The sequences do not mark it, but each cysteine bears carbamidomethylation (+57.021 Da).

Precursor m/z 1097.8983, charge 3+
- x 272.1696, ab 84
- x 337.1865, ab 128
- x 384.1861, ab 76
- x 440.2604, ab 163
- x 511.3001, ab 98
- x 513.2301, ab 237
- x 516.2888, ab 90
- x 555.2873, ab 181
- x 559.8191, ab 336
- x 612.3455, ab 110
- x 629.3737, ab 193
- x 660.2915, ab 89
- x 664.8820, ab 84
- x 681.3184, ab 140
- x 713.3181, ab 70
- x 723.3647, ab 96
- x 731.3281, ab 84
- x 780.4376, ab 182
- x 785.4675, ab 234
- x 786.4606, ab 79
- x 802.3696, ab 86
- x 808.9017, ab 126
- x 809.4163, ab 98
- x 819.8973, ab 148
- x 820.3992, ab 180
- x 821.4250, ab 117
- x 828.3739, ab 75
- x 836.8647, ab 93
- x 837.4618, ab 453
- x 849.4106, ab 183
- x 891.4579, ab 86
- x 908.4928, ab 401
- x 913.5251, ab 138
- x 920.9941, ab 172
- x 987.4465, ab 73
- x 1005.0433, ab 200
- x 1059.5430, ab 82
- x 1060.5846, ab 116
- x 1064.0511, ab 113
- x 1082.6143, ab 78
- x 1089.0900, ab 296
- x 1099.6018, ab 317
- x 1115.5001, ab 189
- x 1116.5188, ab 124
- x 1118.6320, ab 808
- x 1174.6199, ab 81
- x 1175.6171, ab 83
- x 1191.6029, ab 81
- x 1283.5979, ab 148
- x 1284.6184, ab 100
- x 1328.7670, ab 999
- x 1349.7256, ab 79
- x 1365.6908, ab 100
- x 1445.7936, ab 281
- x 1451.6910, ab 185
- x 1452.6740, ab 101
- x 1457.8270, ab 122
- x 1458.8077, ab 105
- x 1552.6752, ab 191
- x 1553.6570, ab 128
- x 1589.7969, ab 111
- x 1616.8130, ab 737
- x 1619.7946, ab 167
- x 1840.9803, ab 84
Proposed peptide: SSASQAGAAAGQGAPAPAPASQEPLPIAGPATAPAPR
Reliability: confident, 99%
PTMs: none
Monoisotopic mass: 3290.6644 Da
Bond coverage: 18 of 36
Order not fixed by the main ion series: S1-A8, G11-Q12, G13-A14, P15-A16, P17-A18, P19-A20, S21-Q22, P24-L25, P26-I27, P30-A31, P34-A35, P36-R37
Annotated peaks:
y14 1328.7670
y12 1118.6320
y9 837.4618
y10 908.4928
y12^2 559.8191
y23^2 1089.0900
internal PASQE 513.2301
y21^2 1005.0433
b14 1115.5001
b18 1451.6910
y8 780.4376
y19^2 920.9941
b20 1619.7946
y4 440.2604
b16 1283.5979
internal APAP 337.1865
y15 1457.8270
y6 612.3455
y5 511.3001
b8 660.2915
b10 802.3696
y10-NH3 891.4579
b9 731.3281
y2 272.1696
y19 1840.9803
y14^2 664.8820
internal PASQ 384.1861
b12 987.4465
b9-H2O 713.3181

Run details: Taxonomy: Homo sapiens. Sample conditions: material: peripheral blood mononuclear cell nuclear extract; treatment: none (nuclear proteome); extract: nuclear extract, FASP digest; method: label-free, SAX fractionation; fraction: SAX pH 11. Proteins were digested with trypsin. Fragmentation technique: HCD.